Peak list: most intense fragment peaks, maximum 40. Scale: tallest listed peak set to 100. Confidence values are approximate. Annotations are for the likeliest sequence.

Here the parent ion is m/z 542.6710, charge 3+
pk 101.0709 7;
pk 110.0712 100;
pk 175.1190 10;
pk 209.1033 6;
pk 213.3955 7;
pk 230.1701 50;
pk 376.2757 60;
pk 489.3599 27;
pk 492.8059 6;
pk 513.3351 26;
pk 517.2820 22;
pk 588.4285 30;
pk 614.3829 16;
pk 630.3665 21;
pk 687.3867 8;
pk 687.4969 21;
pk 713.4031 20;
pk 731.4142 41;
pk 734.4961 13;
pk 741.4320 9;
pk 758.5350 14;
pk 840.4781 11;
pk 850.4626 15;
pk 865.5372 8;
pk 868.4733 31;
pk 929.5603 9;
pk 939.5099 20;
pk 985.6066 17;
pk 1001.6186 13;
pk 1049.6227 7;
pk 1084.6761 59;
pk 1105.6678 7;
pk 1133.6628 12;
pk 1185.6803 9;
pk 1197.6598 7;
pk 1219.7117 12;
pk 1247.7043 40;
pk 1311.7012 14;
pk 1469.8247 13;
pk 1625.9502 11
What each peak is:
  110.0712 immonium H
  209.1033 internal HA
  230.1701 whole tag
  376.2757 y1+
  489.3599 y2+
  517.2820 b3+
  588.4285 y3+
  630.3665 b4+
  687.4969 y4+
  713.4031 b5-H2O+
  731.4142 b5+
  758.5350 y5+
  840.4781 a6+
  850.4626 b6-H2O+
  868.4733 b6+
  939.5099 b7+
Sequence: (tmt)-GTEITHAVVIK(tmt) [very strong, 99%]
Mods: a TMT 6/10/11-plex tag on the N-terminus and a TMT 6/10/11-plex tag on K11 | Formula: C68[13C]8H130N16[15N]2O20 | Monoisotopic mass: 1624.9918 Da | Matched intensity: 59% | Bonds covered: 8 of 10 | Neutral mass: 1624.991 Da | Residues the ladder does not order: G1-E3

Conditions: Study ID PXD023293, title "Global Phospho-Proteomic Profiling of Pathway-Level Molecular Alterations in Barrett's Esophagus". Source organism: Homo sapiens. Experimental condition: material: esophageal biopsy; multiplexed: Barrett's esophagus, paired adjacent normal and non-Barrett's control biopsies. For digestion, trypsin was used. Measured on Q Exactive HF-X. Note that fragments of known charge are reported as if singly charged.